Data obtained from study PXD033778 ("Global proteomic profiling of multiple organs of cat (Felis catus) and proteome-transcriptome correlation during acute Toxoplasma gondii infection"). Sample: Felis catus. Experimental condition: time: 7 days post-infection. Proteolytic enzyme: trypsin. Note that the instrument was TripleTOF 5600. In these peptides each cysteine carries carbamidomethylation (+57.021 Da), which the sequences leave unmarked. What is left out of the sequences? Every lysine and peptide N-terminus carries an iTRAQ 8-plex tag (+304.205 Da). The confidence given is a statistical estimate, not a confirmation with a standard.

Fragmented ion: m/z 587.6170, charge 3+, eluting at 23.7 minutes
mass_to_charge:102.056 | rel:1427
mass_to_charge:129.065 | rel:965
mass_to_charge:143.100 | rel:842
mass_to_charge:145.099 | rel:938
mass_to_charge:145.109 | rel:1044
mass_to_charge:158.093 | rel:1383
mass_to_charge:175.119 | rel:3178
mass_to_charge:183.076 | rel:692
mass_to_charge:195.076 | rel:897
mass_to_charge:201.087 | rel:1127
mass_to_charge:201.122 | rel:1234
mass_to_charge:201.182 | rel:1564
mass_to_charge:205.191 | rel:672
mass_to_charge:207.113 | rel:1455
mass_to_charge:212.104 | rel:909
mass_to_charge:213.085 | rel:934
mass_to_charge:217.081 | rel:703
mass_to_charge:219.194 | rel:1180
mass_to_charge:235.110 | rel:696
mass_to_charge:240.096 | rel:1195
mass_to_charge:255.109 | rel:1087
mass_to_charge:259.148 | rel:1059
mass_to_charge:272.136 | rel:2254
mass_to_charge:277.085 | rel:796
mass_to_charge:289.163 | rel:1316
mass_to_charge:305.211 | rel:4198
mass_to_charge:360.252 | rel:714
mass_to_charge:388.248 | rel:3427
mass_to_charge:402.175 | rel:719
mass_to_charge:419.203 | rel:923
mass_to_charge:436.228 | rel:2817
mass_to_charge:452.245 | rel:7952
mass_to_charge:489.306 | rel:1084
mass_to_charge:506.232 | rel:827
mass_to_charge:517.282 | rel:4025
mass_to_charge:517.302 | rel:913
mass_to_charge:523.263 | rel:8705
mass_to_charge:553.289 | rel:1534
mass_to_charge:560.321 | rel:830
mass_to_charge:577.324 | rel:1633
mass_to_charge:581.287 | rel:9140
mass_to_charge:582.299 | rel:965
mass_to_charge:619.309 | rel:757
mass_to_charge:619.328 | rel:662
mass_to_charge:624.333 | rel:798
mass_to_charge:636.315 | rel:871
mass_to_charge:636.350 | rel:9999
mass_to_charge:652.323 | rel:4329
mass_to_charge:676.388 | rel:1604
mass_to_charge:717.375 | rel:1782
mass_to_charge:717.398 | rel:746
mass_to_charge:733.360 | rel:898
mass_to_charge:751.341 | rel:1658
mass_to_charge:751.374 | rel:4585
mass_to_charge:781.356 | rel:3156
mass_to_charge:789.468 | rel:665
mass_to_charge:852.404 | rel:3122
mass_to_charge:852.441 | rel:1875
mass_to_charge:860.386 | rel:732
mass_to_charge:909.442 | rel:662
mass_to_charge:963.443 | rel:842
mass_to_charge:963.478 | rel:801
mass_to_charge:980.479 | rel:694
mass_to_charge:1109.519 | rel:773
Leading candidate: M(ox)EAEQTDLSFNR
Probability correct: 99%
Competing matches: none
Formula: C66[13C]7H117N20[15N]O27S; Precursor mass error: -3.5 ppm; Explained intensity: 67%; Bonds covered: 11 of 11; Source protein: Beta-2-microglobulin (B2M, Q5MGS7); Residues whose order the peaks leave open: none
Matched peaks:
175.119 → y(1)
289.163 → y(2)
436.228 → y(3)
523.263 → y(4)
636.350 → y(5)
751.374 → y(6)
852.404 → y(7)
980.479 → y(8)
1109.519 → y(9)
452.245 → b(1)
581.287 → b(2)
652.323 → b(3)
781.356 → b(4)
909.442 → b(5)
158.093 → y(1)-NH3
272.136 → y(2)-NH3
419.203 → y(3)-NH3
506.232 → y(4)-NH3
619.328 → y(5)-NH3
733.360 → y(6)-H2O
963.443 → y(8)-NH3
717.375 → b(4)-CH4SO
553.289 → a(2)
624.333 → a(3)
183.076 → internal EA-H2O
201.087 → internal EA
201.122 → internal LS
217.081 → internal TD
102.056 → imm E
305.211 → tag ion